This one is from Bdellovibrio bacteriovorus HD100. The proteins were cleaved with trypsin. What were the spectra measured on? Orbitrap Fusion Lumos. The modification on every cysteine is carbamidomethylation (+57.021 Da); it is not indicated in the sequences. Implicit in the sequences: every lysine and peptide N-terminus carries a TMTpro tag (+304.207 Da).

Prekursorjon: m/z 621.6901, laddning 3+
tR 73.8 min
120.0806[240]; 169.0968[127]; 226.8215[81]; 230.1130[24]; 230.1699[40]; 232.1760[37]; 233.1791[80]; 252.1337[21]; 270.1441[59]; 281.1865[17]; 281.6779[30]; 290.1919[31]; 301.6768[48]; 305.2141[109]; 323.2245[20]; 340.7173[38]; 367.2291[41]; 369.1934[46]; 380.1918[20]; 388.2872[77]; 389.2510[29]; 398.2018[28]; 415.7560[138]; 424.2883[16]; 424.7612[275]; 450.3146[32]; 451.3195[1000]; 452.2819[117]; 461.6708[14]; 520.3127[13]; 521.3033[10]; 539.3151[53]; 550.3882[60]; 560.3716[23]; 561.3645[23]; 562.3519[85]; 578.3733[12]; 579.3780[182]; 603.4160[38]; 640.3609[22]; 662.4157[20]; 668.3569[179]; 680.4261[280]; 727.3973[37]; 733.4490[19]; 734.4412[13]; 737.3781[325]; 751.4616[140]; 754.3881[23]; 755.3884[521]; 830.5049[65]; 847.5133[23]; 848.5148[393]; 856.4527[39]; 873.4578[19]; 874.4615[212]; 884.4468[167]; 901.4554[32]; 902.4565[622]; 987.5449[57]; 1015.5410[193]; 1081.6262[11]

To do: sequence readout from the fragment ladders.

Taking the precursor at m/z 621.6901 with its charge of 3+, we get a neutral mass of 1862.048 Da.

y series, read from the C-terminus, beginning at water plus a proton (19.018):
y1 451.3195: +432.3017 = K(+304.21)
y2 579.3780: +128.0585 = Q
y3 680.4261: +101.0481 = T
y4 751.4616: +71.0355 = A
y5 848.5148: +97.0532 = P
From the final y ion to the full peptide (MH+): 1014.54 = a stretch of undetermined residues

Reading from the N-terminal end, the b series starts at a proton (1.007):
b1 452.2819: +451.2746 = F with the terminal +304.21
b2 539.3151: +87.0332 = S
b3 668.3569: +129.0418 = E
b4 755.3884: +87.0315 = S
b5 902.4565: +147.0681 = F
b6 1015.5410: +113.0845 = L/I

FSESFIPATQK is the matched peptide, and its calculated mass is 1862.043 Da. The steps do not tell L from I, so the letters chosen there are not shown by the ladders.

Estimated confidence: 99%
Annotated peaks: [(451.3195, "y1"), (902.4565, "b5"), (755.3884, "b4"), (848.5148, "y5"), (737.3781, "b4-18"), (680.4261, "y3"), (424.7612, "y5^2+"), (120.0806, "immonium F"), (874.4615, "a5"), (1015.5410, "b6"), (579.3780, "y2"), (668.3569, "b3"), (884.4468, "b5-18"), (751.4616, "y4"), (415.7560, "y5-18^2+"), (169.0968, "int. PA"), (452.2819, "b1"), (305.2141, "cleaved tag"), (562.3519, "y2-17"), (830.5049, "y5-18"), (270.1441, "int. PAT"), (987.5449, "a6"), (539.3151, "b2"), (367.2291, "y4-18^2+"), (340.7173, "y3^2+"), (727.3973, "a4"), (290.1919, "y2^2+"), (281.6779, "y2-17^2+"), (398.2018, "int. PATQ"), (230.1130, "int. TQ"), (561.3645, "y2-18"), (640.3609, "a3"), (252.1337, "int. PAT-18"), (662.4157, "y3-18"), (733.4490, "y4-18"), (424.2883, "a1"), (734.4412, "y4-17"), (521.3033, "b2-18")]